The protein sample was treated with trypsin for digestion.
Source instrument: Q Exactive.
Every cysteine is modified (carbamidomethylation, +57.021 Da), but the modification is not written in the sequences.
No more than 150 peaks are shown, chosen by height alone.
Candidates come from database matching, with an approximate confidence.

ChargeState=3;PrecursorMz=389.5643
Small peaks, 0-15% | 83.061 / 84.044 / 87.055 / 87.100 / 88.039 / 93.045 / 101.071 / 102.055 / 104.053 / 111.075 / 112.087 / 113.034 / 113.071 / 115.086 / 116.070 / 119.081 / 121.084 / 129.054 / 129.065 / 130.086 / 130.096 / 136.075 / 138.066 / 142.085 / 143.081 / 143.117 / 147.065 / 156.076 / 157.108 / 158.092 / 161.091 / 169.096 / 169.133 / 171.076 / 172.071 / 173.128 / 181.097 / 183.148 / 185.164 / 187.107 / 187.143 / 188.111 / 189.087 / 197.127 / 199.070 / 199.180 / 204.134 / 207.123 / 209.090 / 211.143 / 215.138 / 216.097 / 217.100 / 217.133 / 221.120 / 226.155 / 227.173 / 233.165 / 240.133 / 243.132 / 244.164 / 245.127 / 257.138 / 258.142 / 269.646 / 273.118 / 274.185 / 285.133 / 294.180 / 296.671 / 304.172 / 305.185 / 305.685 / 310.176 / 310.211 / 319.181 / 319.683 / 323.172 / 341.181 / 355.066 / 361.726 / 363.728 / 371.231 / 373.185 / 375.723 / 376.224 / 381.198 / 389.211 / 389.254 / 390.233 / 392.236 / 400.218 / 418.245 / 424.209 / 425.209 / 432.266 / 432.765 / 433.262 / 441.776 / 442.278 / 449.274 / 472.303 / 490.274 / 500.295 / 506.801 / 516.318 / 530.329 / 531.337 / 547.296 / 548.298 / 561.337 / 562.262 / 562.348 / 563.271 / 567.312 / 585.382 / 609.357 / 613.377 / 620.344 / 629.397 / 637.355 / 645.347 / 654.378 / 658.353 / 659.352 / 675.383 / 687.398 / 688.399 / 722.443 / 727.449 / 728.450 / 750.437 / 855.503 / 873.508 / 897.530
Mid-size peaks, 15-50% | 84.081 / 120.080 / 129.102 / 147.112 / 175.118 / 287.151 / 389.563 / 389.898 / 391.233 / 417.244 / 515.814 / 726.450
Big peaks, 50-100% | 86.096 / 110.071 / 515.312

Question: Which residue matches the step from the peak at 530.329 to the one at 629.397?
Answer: The step is 99.068; valine (V) has residue mass 99.068 and matches it.

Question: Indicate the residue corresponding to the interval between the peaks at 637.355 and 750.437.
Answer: A residue mass of 113.084, that of leucine or isoleucine (L/I), matches the observed gap of 113.082.

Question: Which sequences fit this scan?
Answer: HFRPVILER
Posterior probability: 0.99

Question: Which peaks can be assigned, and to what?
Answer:
mz,ion
175.118,y1
417.244,y3
530.329,y4
629.397,y5
726.450,y6
363.728,y6(2+)
441.776,y7(2+)
515.312,y8(2+)
285.133,b2
221.120,b3(2+)
269.646,b4(2+)
637.355,b5
319.181,b5(2+)
750.437,b6
375.723,b6(2+)
432.266,b7(2+)
157.108,y1-H2O
158.092,y1-NH3
400.218,y3-NH3
433.262,y7-NH3(2+)
506.801,y8-NH3(2+)
424.209,b3-NH3
310.176,b5-H2O(2+)
257.138,a2
609.357,a5
722.443,a6
389.563,prec(3+)
169.133,int. PV-CO
197.127,int. PV
199.180,int. IL-CO
215.138,int. LE-CO
227.173,int. IL
243.132,int. LE
310.211,int. PVI
500.295,int. FRPV
84.044,E-H2O immonium
86.096,L/I immonium
102.055,E immonium
110.071,H immonium
112.087,R-NH3 immonium
120.080,F immonium
87.100,L/I immonium isotope
111.075,H immonium isotope
121.084,F immonium isotope
258.142,a2 isotope
319.683,b5(2+) isotope
376.224,b6(2+) isotope
389.898,prec(3+) isotope
390.233,prec(3+) 2nd isotope
418.245,y3 isotope
425.209,b3-NH3 isotope
432.765,b7(2+) isotope
442.278,y7(2+) isotope
515.814,y8(2+) isotope
516.318,y8(2+) 2nd isotope
727.449,y6 isotope
728.450,y6 2nd isotope

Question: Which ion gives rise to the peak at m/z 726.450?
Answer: m/z 726.450 is identified as y6, representing the last 6 residues (PVILER), charge 1+.

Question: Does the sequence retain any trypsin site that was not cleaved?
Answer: No missed sites.